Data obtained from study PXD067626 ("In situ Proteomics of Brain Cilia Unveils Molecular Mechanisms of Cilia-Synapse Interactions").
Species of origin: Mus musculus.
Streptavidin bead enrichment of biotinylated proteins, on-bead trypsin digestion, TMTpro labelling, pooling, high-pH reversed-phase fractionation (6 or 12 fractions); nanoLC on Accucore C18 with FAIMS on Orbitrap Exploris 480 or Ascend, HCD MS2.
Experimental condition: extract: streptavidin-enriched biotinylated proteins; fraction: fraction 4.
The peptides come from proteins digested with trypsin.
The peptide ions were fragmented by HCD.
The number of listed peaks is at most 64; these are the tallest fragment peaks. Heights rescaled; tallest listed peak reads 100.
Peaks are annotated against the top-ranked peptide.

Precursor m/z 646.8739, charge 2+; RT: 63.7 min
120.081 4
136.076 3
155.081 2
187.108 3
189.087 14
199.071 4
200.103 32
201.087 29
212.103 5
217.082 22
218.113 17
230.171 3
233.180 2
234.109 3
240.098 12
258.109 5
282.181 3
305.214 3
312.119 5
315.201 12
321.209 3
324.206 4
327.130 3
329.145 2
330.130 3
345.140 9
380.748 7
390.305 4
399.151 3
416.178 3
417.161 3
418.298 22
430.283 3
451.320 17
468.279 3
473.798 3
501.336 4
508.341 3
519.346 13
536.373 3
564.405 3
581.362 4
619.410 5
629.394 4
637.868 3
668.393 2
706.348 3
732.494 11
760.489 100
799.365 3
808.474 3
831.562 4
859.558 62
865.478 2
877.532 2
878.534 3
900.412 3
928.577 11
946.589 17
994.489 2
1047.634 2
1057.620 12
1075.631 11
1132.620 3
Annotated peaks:
218.113 → y2 +QA
418.298 → b1 +[+304.2071]-I
519.346 → b2 +T
760.489 → b4 +QL
859.558 → b5 +V
946.589 → b6 +S
1075.631 → b7 +E
200.103 → y2-H2O
201.087 → y2-NH3
329.145 → y3-H2O
330.130 → y3-NH3
416.178 → y4-H2O
417.161 → y4-NH3
501.336 → b2-H2O
629.394 → b3-H2O
928.577 → b6-H2O
1057.620 → b7-H2O
390.305 → a1
619.410 → a3
732.494 → a4
831.562 → a5
1047.634 → a7
637.868 → prec-H2O++
187.108 → internal VS
189.087 → internal SE-CO
199.071 → internal SE-H2O
217.082 → internal SE
240.098 → internal EQ-H2O
258.109 → internal EQ
327.130 → internal SEQ-H2O
345.140 → internal SEQ
305.214 → cleaved tag
Top hit: [+304.2071]-ITQLVSEQA
Estimated probability: 0.99
Elemental formula: C50[13C]7H98N12[15N]2O19; Monoisotopic mass: 1291.7308 Da; Matched intensity: 78%; Bonds covered: 6 of 8; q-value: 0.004; Protein: Kinesin-like protein KIF21A (Kif21a, Q9QXL2); Protein positions: 453-461; Protein's organism: Mus musculus